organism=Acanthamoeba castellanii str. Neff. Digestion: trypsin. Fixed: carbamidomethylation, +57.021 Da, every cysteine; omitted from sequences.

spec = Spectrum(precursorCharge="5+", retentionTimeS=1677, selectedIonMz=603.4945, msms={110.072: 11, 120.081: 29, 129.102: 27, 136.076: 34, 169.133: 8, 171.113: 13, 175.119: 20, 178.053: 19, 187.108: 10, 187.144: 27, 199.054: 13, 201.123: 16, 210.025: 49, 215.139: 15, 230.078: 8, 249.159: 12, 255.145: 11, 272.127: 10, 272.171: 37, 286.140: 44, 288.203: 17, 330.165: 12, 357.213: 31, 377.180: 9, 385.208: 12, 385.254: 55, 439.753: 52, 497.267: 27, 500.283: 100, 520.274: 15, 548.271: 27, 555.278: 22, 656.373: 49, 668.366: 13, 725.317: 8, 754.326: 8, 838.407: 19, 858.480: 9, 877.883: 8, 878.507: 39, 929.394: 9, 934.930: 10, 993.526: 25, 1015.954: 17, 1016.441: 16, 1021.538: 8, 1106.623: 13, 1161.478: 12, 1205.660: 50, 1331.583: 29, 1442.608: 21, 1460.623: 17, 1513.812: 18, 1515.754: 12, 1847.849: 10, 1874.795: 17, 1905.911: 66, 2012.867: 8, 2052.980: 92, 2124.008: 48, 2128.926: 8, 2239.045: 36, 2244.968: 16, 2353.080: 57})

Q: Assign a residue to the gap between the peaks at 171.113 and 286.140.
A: A difference of 115.027 is observed; it matches aspartate (D), residue mass 115.027.

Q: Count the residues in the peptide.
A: 27 residues in total.

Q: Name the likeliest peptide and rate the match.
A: LGDVYINDAFGTCHRPHSSMVGVDLPR
Certainty: 0.99

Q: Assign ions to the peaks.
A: 175.119 y1, 272.171 y2, 385.254 y3, 500.283 y4, 656.373 y6, 1905.911 y17, 2052.980 y18, 2124.008 y19, 2239.045 y20, 2353.080 y21, 171.113 b2, 286.140 b3, 385.208 b4, 548.271 b5, 255.145 y2-NH3, 357.213 a4, 520.274 a5, 230.078 internal ND, 377.180 internal AFGT, 110.072 immonium H, 120.081 immonium F, 136.076 immonium Y

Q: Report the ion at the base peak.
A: m/z 500.283: y4, the last 4 residues (DLPR), charge 1+.

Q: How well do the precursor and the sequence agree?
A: That is an error of +0.9 ppm, since the calculated m/z is 603.4940.

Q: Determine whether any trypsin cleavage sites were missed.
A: No missed sites.